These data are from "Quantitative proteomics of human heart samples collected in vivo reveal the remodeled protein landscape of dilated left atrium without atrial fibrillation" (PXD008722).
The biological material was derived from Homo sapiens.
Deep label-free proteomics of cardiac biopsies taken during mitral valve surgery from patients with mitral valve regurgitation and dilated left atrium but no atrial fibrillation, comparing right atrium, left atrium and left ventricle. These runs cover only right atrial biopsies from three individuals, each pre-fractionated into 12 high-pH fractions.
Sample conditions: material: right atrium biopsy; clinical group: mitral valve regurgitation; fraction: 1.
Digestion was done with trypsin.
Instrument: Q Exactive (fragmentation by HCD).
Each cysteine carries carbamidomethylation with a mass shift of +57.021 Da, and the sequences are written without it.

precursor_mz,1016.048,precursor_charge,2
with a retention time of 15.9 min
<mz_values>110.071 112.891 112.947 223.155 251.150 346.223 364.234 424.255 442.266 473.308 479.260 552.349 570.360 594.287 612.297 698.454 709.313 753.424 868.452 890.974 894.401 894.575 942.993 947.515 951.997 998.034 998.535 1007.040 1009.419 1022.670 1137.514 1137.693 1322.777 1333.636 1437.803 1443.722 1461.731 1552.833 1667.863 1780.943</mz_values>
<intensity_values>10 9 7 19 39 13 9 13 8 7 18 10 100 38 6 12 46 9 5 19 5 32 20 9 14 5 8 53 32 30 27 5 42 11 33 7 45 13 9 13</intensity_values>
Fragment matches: y4 = 473.31; y5 = 570.36; y6 = 698.45; y8 = 894.58; y9 = 1022.67; y10 = 1137.69; y12 = 1322.78; y13 = 1437.80; y14 = 1552.83; y15 = 1667.86; y16 = 1780.94; y16 2+ = 890.97; y17 2+ = 947.52; b2 = 251.15; b3 = 364.23; b4 = 479.26; b5 = 594.29; b6 = 709.31; b8 = 894.40; b9 = 1009.42; b10 = 1137.51; b12 = 1333.64; b13 = 1461.73; b17 2+ = 942.99; y5-H2O = 552.35; b3-H2O = 346.22; b13-H2O = 1443.72; a2 = 223.16; prec-H2O 2+ = 1007.04; internal KPPT = 424.26; immonium H = 110.07
Proposed sequence: HLLDDN(+0.98)GQDKPVKPPTKK (high)
PTMs: deamidation on N6
Chemical formula: C89H147N25O29
Calculated mass: 2030.0797 Da
Explained intensity: 91%
Cleavages seen: 13 of 17
Protein match: Calpastatin (CAST, P20810)
Taxon: Homo sapiens
Order not shown by the fragments: G7-Q8, P11-V12, P15-K17